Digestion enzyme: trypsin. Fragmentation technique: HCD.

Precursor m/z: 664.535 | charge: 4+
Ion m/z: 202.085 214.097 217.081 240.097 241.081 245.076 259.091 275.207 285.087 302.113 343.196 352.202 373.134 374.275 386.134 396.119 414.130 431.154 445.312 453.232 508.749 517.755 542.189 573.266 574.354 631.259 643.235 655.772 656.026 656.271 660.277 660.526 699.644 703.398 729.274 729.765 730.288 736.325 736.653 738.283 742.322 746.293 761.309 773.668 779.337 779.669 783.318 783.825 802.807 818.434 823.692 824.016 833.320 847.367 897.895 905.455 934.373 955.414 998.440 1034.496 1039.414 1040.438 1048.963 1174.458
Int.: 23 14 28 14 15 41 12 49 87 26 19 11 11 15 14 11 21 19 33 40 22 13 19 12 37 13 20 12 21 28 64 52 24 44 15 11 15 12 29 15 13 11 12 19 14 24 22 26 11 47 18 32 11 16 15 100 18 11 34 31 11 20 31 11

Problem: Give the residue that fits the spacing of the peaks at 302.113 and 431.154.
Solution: The gap comes to 129.041. The residue that fits is glutamate (E), residue mass 129.043.

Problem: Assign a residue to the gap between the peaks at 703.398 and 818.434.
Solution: Between the peaks lies a gap of 115.036, matching aspartate (D), for which the residue mass is 115.027.

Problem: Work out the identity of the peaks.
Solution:
275.21,y(2)
374.28,y(3)
445.31,y(4)
574.35,y(5)
703.40,y(6)
352.20,y(6)(2+)
818.43,y(7)
905.46,y(8)
453.23,y(8)(2+)
1034.50,y(9)
517.76,y(9)(2+)
783.32,y(14)(2+)
847.37,y(15)(2+)
897.90,y(16)(2+)
998.44,y(18)(2+)
1048.96,y(19)(2+)
699.64,y(19)(3+)
742.32,y(20)(3+)
823.69,y(22)(3+)
302.11,b(2)
431.15,b(3)
343.20,y(6)-H2O(2+)
508.75,y(9)-H2O(2+)
573.27,y(10)-H2O(2+)
746.29,y(13)-NH3(2+)
1040.44,y(19)-NH3(2+)
542.19,b(4)-NH3
643.24,b(5)-NH3
729.27,b(6)-H2O
738.28,b(13)-NH3(2+)
802.81,b(14)-NH3(2+)
660.28,p-NH3(4+)
217.08,internal ES
241.08,internal EE-H2O
245.08,internal DE
259.09,internal EE
373.13,internal DEQ
660.53,p-NH3(4+) M+1
783.83,y(14)(2+) M+1

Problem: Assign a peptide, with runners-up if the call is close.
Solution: WDEQTSNTKGDDDEESDEEAVKK (99%)